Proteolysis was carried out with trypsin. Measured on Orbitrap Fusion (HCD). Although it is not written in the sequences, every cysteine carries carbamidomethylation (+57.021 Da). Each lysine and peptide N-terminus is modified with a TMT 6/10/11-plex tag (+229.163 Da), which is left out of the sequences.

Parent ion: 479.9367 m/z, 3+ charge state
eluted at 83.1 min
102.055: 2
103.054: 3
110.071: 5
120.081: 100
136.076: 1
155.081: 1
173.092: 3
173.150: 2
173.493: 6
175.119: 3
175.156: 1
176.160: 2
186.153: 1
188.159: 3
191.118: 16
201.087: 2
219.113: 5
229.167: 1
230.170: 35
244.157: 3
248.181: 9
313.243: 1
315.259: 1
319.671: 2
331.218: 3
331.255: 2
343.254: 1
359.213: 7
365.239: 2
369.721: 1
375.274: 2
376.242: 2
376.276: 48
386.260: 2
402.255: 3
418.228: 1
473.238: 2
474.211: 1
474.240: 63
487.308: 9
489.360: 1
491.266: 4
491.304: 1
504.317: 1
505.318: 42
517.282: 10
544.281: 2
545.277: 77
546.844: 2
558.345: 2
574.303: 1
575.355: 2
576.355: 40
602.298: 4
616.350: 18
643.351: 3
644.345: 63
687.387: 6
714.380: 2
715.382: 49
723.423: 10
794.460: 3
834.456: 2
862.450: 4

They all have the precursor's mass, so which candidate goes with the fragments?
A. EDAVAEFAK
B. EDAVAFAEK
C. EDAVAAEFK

Pick B, EDAVAFAEK.

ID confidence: almost certain
Fragment annotation:
376.276  y_1
505.318  y_2
576.355  y_3
723.423  y_4
794.460  y_5
359.213  b_1
474.240  b_2
545.277  b_3
644.345  b_4
715.382  b_5
862.450  b_6
487.308  y_2-H2O
244.157  y_2-H2O++
558.345  y_3-H2O
331.218  a_1
517.282  a_3
616.350  a_4
687.387  a_5
834.456  a_6
173.092  int AE-CO
191.118  int AF-CO
201.087  int AE
219.113  int AF
102.055  immonium E
120.081  immonium F
230.170  whole tag